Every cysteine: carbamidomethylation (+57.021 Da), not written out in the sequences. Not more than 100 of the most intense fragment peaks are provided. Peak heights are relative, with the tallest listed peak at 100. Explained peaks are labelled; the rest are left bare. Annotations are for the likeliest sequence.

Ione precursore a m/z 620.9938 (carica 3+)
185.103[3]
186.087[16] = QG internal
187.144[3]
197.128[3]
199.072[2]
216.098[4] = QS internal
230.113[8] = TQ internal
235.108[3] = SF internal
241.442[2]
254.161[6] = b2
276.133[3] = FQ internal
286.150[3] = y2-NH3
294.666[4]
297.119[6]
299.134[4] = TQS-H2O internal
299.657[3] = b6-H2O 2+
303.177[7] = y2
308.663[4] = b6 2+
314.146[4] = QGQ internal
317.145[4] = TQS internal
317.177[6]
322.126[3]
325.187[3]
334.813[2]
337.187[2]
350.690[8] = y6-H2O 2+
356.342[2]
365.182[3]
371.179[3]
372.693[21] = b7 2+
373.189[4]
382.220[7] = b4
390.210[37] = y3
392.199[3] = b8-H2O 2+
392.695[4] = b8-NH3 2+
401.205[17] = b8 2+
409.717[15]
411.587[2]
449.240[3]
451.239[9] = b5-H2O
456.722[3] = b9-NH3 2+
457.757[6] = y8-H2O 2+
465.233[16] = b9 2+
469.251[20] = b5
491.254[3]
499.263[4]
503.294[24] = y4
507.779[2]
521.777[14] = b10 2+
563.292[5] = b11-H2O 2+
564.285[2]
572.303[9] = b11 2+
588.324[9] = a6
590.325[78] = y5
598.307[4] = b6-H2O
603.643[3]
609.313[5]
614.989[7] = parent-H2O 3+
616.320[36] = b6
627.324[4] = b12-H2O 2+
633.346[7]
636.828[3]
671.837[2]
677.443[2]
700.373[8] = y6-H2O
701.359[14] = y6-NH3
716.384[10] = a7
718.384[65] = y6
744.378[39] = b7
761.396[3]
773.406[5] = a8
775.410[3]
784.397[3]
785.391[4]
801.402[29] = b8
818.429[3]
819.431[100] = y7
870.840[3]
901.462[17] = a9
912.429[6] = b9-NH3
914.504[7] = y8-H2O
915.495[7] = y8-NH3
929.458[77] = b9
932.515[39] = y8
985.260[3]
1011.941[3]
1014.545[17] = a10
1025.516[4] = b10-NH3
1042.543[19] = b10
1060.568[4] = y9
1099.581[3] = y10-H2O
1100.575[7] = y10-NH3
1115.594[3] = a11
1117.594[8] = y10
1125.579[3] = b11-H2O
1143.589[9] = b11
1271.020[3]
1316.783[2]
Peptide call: RPGASFQGQLTQSISQR 99%
Chemical formula: C78H129N27O26 | Theoretical neutral mass: 1859.9602 Da | Precursor mass error: -0.3 ppm | Neutral mass: 1859.960 Da

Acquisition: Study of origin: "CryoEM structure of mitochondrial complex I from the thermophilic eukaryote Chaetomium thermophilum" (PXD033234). organism=Thermochaetoides thermophila. enzyme=trypsin. Fragmentation was carried out by HCD, with Orbitrap Fusion Lumos as the instrument.